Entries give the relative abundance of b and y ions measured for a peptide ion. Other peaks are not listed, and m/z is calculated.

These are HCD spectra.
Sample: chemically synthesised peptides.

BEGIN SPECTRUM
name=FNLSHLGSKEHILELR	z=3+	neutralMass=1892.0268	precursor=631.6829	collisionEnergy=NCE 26
peak,Mass,I (%),annotation
1,175.119,28,y1
2,262.119,47,b2
3,288.203,35,y2
4,375.203,10,b3
5,390.740,10,y6++
6,530.330,11,y4
7,591.336,43,y10++
8,625.817,33,b11++
9,643.414,15,y5
10,647.878,44,y11++
11,682.359,17,b12++
12,716.407,49,y12++
13,759.923,78,y13++
14,803.423,44,b14++
15,816.465,100,y14++
END SPECTRUM

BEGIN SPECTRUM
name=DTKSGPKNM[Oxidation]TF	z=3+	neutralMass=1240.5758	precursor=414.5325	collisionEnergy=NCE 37
peak,Mass,I (%),annotation
1,166.086,100,y1
2,217.082,17,b2
3,267.134,9,y2
4,345.177,6,b3
5,357.693,10,b7++
6,414.714,35,b8++
7,432.209,12,b4
8,489.230,18,b5
9,586.283,5,b6
10,714.378,20,b7
11,828.421,2,b8
END SPECTRUM

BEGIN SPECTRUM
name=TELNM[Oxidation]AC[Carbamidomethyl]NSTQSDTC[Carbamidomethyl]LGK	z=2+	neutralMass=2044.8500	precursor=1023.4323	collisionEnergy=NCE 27
peak,Mass,I (%),annotation
1,204.134,84,y2
2,231.098,58,b2
3,317.218,31,y3
4,477.249,29,y4
5,578.297,31,y5
6,605.260,29,b5
7,780.356,100,y7
8,851.845,25,y15++
9,908.387,95,y16++
10,1009.462,68,y9
11,1096.494,64,y10
12,1210.537,69,y11
13,1353.541,18,b12
14,1370.568,75,y12
15,1441.605,61,y13
END SPECTRUM

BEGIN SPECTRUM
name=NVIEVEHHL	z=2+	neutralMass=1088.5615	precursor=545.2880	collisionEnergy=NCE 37
peak,Mass,I (%),annotation
1,132.102,1,y1
2,214.119,84,b2
3,269.161,100,y2
4,317.669,1,y5++
5,327.203,14,b3
6,382.190,2,y6++
7,406.220,50,y3
8,438.732,3,y7++
9,456.245,3,b4
10,535.262,18,y4
11,555.314,1,b5
12,634.331,29,y5
13,763.373,50,y6
14,876.457,43,y7
15,975.526,1,y8
END SPECTRUM

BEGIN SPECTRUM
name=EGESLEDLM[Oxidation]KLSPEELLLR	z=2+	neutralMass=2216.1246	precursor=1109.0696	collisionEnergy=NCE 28
peak,Mass,I (%),annotation
1,175.119,45,y1
2,288.203,12,y2
3,316.114,2,b3
4,401.287,9,y3
5,403.146,5,b4
6,514.371,15,y4
7,516.230,11,b5
8,643.414,13,y5
9,645.273,13,b6
10,729.423,5,y12++
11,760.300,23,b7
12,786.937,58,y13++
13,851.458,25,y14++
14,869.509,65,y7
15,873.384,15,b8
16,908.000,7,y15++
17,951.516,19,y16++
18,956.541,100,y8
19,1016.038,6,y17++
20,1020.419,11,b9
21,1044.548,13,y18++
22,1069.625,60,y9
23,1148.514,9,b10
24,1197.720,29,y10
25,1261.598,22,b11
26,1344.755,13,y11
27,1348.630,12,b12
28,1457.840,11,y12
29,1572.867,9,y13
30,1701.909,2,y14
END SPECTRUM

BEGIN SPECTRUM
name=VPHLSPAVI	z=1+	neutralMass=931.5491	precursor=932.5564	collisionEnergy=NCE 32
peak,Mass,I (%),annotation
1,197.128,7,b2
2,231.170,5,y2
3,334.187,90,b3
4,399.260,24,y4
5,447.271,71,b4
6,486.292,22,y5
7,534.303,100,b5
8,631.356,5,b6
9,702.393,27,b7
10,736.435,62,y7
11,801.462,36,b8
12,833.488,27,y8
END SPECTRUM

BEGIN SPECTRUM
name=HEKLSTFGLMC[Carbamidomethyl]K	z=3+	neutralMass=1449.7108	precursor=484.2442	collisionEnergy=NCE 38
peak,Mass,I (%),annotation
1,147.113,23,y1
2,254.648,5,b4++
3,267.109,53,b2
4,276.138,1,y4++
5,298.164,2,b5++
6,307.143,100,y2
7,348.687,3,b6++
8,378.183,3,y6++
9,395.204,13,b3
10,422.222,1,b7++
11,438.184,50,y3
12,450.732,1,b8++
13,507.274,1,b9++
14,508.288,10,b4
15,551.268,12,y4
16,595.320,4,b5
17,608.289,62,y5
18,696.367,3,b6
19,755.358,18,y6
20,856.406,4,y7
21,900.457,3,b8
22,943.438,2,y8
23,1013.541,2,b9
24,1056.522,1,y9
END SPECTRUM

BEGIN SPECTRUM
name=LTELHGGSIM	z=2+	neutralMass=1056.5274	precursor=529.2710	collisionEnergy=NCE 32
peak,Mass,I (%),annotation
1,150.058,100,y1
2,215.139,18,b2
3,263.142,15,y2
4,601.276,20,y6
5,708.367,17,b7
6,795.400,61,b8
7,843.403,21,y8
8,908.484,23,b9
9,944.451,24,y9
END SPECTRUM